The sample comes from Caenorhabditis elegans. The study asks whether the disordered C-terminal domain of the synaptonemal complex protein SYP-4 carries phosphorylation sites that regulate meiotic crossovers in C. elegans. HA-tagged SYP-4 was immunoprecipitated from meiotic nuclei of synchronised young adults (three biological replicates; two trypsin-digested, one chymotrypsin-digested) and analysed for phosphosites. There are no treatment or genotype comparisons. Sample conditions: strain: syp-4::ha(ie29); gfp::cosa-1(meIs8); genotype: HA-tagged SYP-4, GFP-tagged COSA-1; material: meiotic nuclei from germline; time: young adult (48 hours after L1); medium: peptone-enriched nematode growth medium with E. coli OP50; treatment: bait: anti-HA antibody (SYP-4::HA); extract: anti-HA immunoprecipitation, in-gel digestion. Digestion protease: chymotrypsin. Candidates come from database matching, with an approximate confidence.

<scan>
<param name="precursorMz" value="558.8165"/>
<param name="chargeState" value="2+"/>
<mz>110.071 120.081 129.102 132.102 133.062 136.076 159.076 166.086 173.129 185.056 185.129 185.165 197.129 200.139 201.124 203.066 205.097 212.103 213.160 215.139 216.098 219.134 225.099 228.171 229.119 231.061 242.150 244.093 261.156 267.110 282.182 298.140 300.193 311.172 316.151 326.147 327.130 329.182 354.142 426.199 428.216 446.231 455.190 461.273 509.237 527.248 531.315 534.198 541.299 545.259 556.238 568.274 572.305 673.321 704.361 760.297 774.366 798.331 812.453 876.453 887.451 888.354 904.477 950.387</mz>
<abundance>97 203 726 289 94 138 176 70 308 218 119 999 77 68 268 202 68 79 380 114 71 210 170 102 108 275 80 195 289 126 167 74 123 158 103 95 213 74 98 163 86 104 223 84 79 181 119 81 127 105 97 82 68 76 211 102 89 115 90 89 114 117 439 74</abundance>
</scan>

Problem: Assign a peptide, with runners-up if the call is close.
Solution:
#1 VLSIDQTVKN (99%)

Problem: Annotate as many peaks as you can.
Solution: y1 133.06, a2 185.17, b2 213.16, y2 261.16, b3-H2O 282.18, int(SID-H2O) 298.14, b3 300.19, int(QTV-H2O) 311.17, int(SID) 316.15, int(QTV) 329.18, y4 461.27, y5-NH3 572.31, y6 704.36, y8-NH3 887.45, y8 904.48

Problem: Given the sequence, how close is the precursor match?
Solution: Expected m/z 558.8166; deviation -0.2 ppm.

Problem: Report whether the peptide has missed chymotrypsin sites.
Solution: 1; cleavage was missed after L2.

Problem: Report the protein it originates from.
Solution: T-complex protein 1 subunit eta (cct-7, Q9TZS5), residues 511 to 520.

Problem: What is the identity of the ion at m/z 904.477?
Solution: m/z 904.477 is identified as y8, representing the last 8 residues (SIDQTVKN), charge 1+.